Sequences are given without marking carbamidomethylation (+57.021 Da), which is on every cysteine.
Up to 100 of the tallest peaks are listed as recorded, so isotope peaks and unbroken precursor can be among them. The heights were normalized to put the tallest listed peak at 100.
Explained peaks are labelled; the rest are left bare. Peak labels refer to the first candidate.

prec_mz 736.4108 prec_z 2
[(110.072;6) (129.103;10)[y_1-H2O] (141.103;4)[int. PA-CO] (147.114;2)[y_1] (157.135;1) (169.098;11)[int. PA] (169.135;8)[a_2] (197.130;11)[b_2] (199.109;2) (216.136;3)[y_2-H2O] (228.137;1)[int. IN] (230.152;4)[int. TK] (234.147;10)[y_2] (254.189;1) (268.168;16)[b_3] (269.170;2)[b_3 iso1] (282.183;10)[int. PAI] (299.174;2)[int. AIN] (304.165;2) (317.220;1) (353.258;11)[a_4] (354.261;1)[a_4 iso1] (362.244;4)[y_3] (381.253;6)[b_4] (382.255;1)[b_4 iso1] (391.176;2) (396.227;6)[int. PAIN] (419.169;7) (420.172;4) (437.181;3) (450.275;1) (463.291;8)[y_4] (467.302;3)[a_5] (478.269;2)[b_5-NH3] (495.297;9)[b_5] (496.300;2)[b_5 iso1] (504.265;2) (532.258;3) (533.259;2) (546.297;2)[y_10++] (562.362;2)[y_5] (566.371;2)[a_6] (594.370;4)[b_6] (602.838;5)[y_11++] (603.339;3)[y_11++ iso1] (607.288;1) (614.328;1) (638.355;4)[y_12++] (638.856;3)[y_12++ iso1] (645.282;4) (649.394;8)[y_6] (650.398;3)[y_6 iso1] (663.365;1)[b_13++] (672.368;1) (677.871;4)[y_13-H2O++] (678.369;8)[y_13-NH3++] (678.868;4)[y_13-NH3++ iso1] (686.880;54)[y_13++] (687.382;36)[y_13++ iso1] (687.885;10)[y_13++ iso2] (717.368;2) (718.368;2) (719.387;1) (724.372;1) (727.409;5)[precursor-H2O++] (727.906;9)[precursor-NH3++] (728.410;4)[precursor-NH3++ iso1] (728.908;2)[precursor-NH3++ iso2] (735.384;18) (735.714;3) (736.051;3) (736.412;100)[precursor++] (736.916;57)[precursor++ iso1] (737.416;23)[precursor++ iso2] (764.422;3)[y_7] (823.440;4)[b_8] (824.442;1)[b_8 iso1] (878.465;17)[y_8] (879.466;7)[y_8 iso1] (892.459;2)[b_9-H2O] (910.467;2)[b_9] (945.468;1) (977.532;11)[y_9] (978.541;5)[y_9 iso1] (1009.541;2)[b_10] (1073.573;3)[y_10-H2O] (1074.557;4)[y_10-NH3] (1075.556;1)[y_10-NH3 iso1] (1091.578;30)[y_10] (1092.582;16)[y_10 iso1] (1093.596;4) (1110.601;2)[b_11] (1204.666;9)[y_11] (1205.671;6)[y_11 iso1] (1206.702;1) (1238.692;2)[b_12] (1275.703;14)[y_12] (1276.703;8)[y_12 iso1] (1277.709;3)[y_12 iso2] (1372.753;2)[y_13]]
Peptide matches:
1) VPAINVNDSVTKSK (prob. 99%)
Modifications: none
Elemental formula: C63H110N18O22
Matched intensity: 89%
Backbone bonds with an ion: 13 of 13
Taxon: Homo sapiens

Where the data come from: Taxon: Homo sapiens. The proteins were cleaved with trypsin. Note that fragmentation was by HCD.